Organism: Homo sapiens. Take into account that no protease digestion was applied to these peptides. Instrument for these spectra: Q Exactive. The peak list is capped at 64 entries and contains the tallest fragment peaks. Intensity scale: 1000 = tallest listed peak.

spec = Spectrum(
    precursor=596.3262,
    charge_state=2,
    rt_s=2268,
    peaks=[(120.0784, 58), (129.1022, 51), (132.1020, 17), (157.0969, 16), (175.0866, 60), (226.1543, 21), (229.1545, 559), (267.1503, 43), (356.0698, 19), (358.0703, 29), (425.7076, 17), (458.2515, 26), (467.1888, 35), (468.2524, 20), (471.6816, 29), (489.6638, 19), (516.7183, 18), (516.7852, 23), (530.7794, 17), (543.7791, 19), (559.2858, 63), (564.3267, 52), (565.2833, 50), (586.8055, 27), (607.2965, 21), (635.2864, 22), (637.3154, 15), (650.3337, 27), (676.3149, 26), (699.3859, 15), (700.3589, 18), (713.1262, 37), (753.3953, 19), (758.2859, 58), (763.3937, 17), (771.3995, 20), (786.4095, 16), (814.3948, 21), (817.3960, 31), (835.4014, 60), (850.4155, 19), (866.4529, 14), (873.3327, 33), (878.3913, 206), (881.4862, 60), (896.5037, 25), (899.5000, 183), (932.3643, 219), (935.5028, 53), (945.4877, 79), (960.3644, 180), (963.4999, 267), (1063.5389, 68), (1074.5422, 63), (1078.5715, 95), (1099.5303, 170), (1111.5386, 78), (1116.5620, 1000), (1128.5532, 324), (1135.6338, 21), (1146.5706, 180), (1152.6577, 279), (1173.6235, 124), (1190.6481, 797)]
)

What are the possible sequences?
KPFDM[+15.9949]KSIPL, 99%

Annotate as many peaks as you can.
132.1020 -> y1 | 229.1545 -> y2 | 1063.5389 -> y9 | 226.1543 -> b2 | 635.2864 -> b5 | 850.4155 -> b7 | 425.7076 -> b7++ | 963.4999 -> b8 | 530.7794 -> b9++ | 699.3859 -> b6-CH4SO | 786.4095 -> b7-CH4SO | 899.5000 -> b8-CH4SO | 945.4877 -> b8-H2O | 935.5028 -> a8 | 564.3267 -> p-CH4SO++ | 120.0784 -> Imm-F

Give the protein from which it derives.
Coatomer subunit gamma-2 (COPG2, Q9UBF2), residues 572 to 581.

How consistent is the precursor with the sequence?
The expected m/z is 596.3257, making the error +0.8 ppm.